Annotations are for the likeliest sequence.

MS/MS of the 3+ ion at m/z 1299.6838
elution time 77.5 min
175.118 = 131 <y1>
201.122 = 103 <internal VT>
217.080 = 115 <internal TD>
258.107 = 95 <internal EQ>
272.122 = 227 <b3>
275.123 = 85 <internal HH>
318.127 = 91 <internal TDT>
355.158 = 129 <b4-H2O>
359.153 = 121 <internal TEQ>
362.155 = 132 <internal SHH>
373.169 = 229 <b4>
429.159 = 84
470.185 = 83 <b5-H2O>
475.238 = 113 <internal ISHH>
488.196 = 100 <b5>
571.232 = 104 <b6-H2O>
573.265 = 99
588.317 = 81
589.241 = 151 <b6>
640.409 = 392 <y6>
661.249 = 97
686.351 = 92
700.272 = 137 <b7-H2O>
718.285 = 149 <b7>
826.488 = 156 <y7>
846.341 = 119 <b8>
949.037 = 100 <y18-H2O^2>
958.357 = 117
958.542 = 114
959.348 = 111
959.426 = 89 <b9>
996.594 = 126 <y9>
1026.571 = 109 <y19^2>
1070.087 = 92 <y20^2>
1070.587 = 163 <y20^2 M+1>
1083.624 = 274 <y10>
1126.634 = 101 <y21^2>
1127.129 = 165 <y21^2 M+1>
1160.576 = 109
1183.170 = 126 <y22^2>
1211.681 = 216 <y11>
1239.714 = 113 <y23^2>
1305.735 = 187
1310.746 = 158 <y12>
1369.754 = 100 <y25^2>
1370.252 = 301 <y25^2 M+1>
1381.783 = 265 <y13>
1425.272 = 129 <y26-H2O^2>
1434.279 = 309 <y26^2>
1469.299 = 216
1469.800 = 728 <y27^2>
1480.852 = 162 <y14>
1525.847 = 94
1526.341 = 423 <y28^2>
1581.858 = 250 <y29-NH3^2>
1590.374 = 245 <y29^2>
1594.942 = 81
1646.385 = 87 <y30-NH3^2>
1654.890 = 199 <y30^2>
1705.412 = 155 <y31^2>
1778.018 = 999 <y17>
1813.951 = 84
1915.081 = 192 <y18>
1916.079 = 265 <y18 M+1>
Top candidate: GDVTDTEQLAQ(deam)EMLIISHHPSLVAVQSGLWPALLAR
Assignment confidence: very likely
Molecular formula: C173H278N46O54S
Precursor mass error: +3.9 ppm
Bond coverage: 25 of 35
Protein: Stalled ribosome sensor GCN1 (GCN1, Q92616)
Position in protein: 658-693
Species: Homo sapiens
Order taken from the database: G1-V3, E12-M13, P20-L22, G28-L29, P31-A35

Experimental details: Origin (species): Homo sapiens. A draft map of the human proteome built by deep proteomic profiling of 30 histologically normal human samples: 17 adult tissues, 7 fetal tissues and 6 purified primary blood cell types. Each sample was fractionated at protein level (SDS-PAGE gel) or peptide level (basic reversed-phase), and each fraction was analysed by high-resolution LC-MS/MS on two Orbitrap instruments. Conditions of this sample: clinical group: histologically normal; time: fetal; material: liver; extract: basic reversed-phase peptide fractionation; method: basic reversed-phase fractionation, LTQ Orbitrap Elite; fraction: 03. The peptides result from digestion with trypsin. Fragmentation: HCD.